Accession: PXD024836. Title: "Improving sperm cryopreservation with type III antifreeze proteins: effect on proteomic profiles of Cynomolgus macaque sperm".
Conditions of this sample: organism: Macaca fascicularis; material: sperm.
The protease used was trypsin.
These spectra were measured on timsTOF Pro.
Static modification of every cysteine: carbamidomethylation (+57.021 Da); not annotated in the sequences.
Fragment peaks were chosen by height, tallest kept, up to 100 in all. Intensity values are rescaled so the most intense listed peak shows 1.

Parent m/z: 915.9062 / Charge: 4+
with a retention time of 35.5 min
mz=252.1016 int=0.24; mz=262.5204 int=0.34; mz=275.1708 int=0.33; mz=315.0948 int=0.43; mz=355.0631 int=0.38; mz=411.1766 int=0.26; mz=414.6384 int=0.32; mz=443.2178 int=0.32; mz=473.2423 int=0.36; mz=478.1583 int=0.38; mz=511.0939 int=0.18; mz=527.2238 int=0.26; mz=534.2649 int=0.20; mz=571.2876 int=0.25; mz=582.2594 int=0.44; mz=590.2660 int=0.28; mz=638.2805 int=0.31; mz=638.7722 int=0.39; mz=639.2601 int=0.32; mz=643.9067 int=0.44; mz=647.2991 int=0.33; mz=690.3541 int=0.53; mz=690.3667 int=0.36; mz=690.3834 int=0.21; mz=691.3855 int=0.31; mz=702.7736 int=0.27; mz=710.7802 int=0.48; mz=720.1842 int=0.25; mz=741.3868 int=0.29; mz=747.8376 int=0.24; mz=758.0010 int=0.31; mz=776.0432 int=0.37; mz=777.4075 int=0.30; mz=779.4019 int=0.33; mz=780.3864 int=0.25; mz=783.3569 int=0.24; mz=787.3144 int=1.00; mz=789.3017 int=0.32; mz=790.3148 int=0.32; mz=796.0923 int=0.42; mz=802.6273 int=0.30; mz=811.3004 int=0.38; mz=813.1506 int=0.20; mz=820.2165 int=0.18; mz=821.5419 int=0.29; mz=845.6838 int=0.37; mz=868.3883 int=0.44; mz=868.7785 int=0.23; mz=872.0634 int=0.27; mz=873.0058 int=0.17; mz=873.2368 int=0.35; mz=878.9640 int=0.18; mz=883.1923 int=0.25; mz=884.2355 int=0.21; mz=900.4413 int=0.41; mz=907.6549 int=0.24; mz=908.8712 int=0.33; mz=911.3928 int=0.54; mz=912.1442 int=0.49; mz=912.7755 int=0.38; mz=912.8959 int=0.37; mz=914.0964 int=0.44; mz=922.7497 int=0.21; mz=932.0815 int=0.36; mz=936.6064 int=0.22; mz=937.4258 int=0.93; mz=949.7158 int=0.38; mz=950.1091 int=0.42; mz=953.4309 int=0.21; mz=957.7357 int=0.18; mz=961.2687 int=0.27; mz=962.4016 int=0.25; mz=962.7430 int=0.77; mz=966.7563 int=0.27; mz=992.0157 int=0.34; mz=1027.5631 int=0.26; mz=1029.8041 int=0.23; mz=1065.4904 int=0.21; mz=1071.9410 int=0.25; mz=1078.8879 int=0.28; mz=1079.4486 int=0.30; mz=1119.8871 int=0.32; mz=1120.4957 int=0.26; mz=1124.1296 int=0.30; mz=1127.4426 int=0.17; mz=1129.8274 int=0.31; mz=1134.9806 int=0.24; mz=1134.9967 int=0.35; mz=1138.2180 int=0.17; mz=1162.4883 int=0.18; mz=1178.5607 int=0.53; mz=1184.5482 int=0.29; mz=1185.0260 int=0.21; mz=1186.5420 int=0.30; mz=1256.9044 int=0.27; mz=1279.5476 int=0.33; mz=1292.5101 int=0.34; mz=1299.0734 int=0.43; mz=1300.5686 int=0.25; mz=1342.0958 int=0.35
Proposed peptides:
- CIHSSAMPQN[Deamidated]YQDSLGHEVIVNNQCSTNSLQK | 0.65
- CIHSSAMPQ[Deamidated]NYQDSLGHEVIVNNQCSTNSLQK | 0.15
- CIHSSAMPQNYQ[Deamidated]DSLGHEVIVNNQCSTNSLQK | 0.05
Fragment assignments (best match):
- y2, 275.1708
- b3, 411.1766
- y10^2+, 590.2660
- b6-H2O, 638.2805
- y11-NH3^2+, 638.7722
- y11^2+, 647.2991
- y6, 690.3834
- y7, 777.4075
- b7, 787.3144
- precursor-H2O^4+, 911.3928
- y8, 937.4258
- y9, 1065.4904
- b10, 1127.4426
- y30^3+, 1129.8274
- b20^2+, 1134.9967
- y10-NH3, 1162.4883
- b21^2+, 1184.5482